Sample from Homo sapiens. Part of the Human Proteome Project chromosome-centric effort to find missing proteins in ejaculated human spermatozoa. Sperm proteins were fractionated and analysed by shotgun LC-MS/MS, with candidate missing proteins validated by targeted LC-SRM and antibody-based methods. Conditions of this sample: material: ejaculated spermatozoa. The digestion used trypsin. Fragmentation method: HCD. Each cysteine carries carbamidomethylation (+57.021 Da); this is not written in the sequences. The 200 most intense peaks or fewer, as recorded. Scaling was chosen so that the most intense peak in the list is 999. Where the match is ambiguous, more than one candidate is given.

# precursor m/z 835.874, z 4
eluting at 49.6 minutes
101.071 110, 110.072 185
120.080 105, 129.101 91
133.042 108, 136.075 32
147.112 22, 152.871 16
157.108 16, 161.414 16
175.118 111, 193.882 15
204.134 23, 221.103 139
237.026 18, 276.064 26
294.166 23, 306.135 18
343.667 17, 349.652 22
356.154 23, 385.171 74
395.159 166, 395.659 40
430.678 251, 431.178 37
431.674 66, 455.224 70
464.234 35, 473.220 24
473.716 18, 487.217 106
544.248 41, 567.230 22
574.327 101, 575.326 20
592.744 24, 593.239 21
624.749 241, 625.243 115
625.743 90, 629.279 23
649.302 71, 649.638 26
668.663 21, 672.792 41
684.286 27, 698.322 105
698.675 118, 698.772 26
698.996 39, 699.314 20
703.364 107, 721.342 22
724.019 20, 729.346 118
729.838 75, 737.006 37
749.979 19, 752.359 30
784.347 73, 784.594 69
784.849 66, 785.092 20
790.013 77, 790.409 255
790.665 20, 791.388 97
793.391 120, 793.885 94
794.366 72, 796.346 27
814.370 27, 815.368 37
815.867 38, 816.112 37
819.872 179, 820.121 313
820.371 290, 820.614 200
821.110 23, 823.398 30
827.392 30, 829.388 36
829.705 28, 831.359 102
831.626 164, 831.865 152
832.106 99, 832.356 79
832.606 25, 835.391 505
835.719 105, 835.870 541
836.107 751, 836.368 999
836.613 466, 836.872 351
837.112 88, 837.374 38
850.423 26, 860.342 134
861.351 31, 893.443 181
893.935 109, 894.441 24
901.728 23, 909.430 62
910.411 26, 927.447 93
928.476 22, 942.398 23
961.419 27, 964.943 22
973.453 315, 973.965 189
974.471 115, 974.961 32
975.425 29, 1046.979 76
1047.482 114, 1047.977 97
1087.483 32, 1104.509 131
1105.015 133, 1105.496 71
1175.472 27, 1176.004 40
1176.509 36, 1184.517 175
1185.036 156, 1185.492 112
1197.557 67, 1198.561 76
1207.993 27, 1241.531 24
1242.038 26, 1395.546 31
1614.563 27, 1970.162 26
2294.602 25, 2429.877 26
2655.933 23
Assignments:
- 175.118: y1 +R
- 574.327: y5
- 703.364: y6 +E
- 790.409: y7 +S
- 927.447: y8 +H
- 464.234: y8²⁺
- 1087.483: y9 +C
- 544.248: y9²⁺
- 672.792: y11²⁺ +EQ
- 729.346: y12²⁺ +L
- 793.391: y13²⁺ +K
- 893.443: y15²⁺ +SL
- 973.453: y16²⁺ +C
- 649.302: y16³⁺
- 1046.979: y17²⁺ +F
- 698.322: y17³⁺
- 1104.509: y18²⁺ +D
- 1184.517: y19²⁺ +C
- 790.013: y19³⁺
- 294.166: b2 +RH
- 221.103: b3²⁺ +M[+15.9949]
- 629.279: b5 +ST
- 395.159: b6²⁺ +C
- 860.342: b7 +A
- 430.678: b7²⁺
- 487.217: b8²⁺ +L
- 567.230: b9²⁺ +C
- 624.749: b10²⁺ +D
- 1395.546: b11 +F
- 942.398: b15²⁺
- 157.108: y1-H2O
- 909.430: y8-H2O
- 455.224: y8-H2O²⁺
- 1197.557: y10-H2O
- 964.943: y16-NH3²⁺
- 1176.004: y19-NH3²⁺
- 306.135: b5-H2O²⁺
- 796.346: b7-CH4SO
- 819.872: parent-CH4SO⁴⁺
- 831.359: parent-H2O⁴⁺
- 831.626: parent-NH3⁴⁺
- 835.870: parent⁴⁺
- 276.064: internal CD
- 101.071: imm(Q)
- 110.072: imm(H)
- 120.080: imm(F)
- 133.042: imm(C(cam))
- 395.659: b6²⁺ 13C
- 431.178: b7²⁺ 13C
- 575.326: y5 13C
- 649.638: y16³⁺ 13C
- 820.121: parent-CH4SO⁴⁺ 13C
- 820.371: parent-CH4SO⁴⁺ 13C2
- 861.351: b7 13C
- 1047.482: y17²⁺ 13C
- 1047.977: y17²⁺ 13C2
- 1105.015: y18²⁺ 13C
- 1176.509: y19-NH3²⁺ 13C
- 1198.561: y10-H2O 13C
Top candidate: RHM[+15.9949]STCALCDFCSLKLEQCHSEASLQR
Chance of being right: 99%
Modifications: oxidation on M3
Calculated monoisotopic mass: 3339.4675 Da
Matched intensity: 48%
Bonds covered: 19 of 26
Protein match: Acrosin-binding protein (ACRBP, Q8NEB7)
Neutral mass: 3339.467 Da